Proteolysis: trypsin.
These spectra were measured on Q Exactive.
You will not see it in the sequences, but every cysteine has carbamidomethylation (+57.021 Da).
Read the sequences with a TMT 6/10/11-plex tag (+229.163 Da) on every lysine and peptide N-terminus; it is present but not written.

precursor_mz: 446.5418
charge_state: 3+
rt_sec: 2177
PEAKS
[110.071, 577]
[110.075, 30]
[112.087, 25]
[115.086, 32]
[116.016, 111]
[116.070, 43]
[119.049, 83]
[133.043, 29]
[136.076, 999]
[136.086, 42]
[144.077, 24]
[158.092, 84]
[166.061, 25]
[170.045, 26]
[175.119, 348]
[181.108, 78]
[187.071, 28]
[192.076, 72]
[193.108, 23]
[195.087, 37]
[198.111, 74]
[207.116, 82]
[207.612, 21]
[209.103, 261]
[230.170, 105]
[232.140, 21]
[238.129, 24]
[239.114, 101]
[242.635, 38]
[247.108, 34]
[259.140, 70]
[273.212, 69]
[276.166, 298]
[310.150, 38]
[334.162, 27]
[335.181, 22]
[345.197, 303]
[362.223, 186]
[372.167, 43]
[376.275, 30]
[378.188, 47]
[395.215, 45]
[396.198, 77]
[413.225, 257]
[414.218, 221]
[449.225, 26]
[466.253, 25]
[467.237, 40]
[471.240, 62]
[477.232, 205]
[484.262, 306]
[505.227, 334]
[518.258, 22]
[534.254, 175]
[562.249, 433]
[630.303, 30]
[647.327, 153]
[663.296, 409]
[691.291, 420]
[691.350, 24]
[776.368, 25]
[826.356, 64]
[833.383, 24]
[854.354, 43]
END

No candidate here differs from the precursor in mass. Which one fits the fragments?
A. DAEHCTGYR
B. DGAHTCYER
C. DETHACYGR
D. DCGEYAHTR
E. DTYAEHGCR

D
Looking at matched b and y ions, we get 2 for A, 2 for B, 3 for C, 14 for D and 2 for E.

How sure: 99%
Annotation: y1 = 175.119; y2 = 276.166; y3 = 413.225; y3²⁺ = 207.116; y4 = 484.262; y4²⁺ = 242.635; y5 = 647.327; y6 = 776.368; y7 = 833.383; b1 = 345.197; b2 = 505.227; b3 = 562.249; b4 = 691.291; b5 = 854.354; y1-NH3 = 158.092; y2-NH3 = 259.140; y3-H2O = 395.215; y3-NH3 = 396.198; y3-H2O²⁺ = 198.111; y4-H2O = 466.253; y4-NH3 = 467.237; y5-NH3 = 630.303; a2 = 477.232; a3 = 534.254; a4 = 663.296; a5 = 826.356; AH-CO internal = 181.108; GE internal = 187.071; AH internal = 209.103; HT internal = 239.114; AHT internal = 310.150; YAH internal = 372.167; Imm-H = 110.071; Imm-R-NH3 = 112.087; Imm-C(cam) = 133.043; Imm-Y = 136.076; intact tag = 230.170